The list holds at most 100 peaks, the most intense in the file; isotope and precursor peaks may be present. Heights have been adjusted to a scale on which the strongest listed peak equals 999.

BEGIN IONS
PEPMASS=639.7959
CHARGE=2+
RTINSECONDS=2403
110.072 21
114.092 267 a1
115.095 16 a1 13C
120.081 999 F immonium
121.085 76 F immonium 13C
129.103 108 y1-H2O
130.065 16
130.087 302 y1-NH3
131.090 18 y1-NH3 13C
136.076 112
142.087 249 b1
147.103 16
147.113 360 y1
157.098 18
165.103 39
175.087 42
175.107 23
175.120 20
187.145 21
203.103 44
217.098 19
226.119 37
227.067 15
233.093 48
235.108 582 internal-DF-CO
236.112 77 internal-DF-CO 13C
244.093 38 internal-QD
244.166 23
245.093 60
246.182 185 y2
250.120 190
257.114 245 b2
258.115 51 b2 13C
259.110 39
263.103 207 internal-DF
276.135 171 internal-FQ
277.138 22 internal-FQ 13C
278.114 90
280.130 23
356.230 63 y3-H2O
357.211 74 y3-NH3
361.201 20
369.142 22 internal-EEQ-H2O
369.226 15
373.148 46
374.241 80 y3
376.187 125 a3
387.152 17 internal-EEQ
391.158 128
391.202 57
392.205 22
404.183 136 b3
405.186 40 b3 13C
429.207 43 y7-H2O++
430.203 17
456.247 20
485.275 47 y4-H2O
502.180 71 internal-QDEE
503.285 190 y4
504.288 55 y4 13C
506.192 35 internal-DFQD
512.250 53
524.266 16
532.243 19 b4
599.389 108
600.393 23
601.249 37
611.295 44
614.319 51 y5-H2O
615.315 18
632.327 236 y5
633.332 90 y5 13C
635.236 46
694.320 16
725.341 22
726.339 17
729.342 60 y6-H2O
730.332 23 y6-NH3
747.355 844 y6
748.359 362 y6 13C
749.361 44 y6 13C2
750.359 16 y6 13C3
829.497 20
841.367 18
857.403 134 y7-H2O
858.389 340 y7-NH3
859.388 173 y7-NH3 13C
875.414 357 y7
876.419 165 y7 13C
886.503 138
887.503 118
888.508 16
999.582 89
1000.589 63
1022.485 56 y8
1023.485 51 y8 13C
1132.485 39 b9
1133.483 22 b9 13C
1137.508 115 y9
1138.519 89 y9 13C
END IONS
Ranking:
  (ac)-VDFQDEEQVK [99%]
Modifications: acetylation on the N-terminus | Chemical formula: C55H83N13O22 | Theoretical neutral mass: 1277.5776 Da | Mass error: -0.2 ppm | Cleavages seen: 9 of 9 | Source protein: Cytochrome c oxidase assembly factor 7 (COA7, Q96BR5) | Residues: 5-14 | Taxon: Homo sapiens | Measured neutral mass: 1277.577 Da | Residues whose order the peaks leave open: none

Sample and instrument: The sample originates from Homo sapiens. How were the ions fragmented? By HCD.